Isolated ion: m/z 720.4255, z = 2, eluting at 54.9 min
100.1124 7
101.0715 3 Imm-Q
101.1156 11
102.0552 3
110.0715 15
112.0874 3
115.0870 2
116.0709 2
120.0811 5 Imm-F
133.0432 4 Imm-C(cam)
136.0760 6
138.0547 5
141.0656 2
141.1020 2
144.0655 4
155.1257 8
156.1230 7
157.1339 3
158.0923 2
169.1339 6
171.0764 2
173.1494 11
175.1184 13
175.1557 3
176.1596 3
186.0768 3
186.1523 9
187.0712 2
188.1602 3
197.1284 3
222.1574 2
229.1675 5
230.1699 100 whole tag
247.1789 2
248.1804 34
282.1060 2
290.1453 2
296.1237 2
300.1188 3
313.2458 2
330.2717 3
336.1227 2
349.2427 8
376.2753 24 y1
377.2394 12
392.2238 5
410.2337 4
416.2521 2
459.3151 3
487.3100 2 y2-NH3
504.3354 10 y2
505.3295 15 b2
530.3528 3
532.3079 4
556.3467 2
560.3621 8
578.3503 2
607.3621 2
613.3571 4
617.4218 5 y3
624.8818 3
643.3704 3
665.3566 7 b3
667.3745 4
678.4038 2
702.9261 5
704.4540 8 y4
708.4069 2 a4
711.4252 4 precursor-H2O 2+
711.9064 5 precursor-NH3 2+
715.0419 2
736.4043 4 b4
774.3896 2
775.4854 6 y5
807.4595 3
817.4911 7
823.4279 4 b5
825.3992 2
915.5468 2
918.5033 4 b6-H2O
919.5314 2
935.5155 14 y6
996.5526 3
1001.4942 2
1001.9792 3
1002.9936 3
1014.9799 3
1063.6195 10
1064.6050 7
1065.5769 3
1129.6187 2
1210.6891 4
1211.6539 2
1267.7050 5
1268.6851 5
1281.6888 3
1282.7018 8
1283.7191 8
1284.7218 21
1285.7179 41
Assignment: FK[+229.1629]C[+57.0215]ASLQK[+229.1629]
P(correct): 0.99
Close rivals: nothing close
Mods: a TMT 6/10/11-plex tag on K2, carbamidomethylation on C3 and a TMT 6/10/11-plex tag on K8 | Molecular formula: C59[13C]8H112N14[15N]2O16S | Theoretical neutral mass: 1438.8372 Da | Precursor mass error: -0.5 ppm | Protein match: Albumin (ALB, P49822) | Residues: 222-229 | Measured neutral mass: 1438.836 Da

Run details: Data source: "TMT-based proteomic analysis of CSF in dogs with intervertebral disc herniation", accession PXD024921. The sample under study is from Canis lupus familiaris. CSF proteins (35 µg) reduced, alkylated, acetone-precipitated, trypsin-digested, TMT 10-plex labelled with pooled internal standard (131); nano-LC on 50 cm PepMap C18, 120 min gradient, Q Exactive Plus positive DDA Top8. Sample details: material: cerebrospinal fluid; multiplexed groups: intervertebral disc herniation and healthy control, with pooled internal standard. Proteolytic enzyme: trypsin. The mass spectrometer used for acquisition was Q Exactive Plus.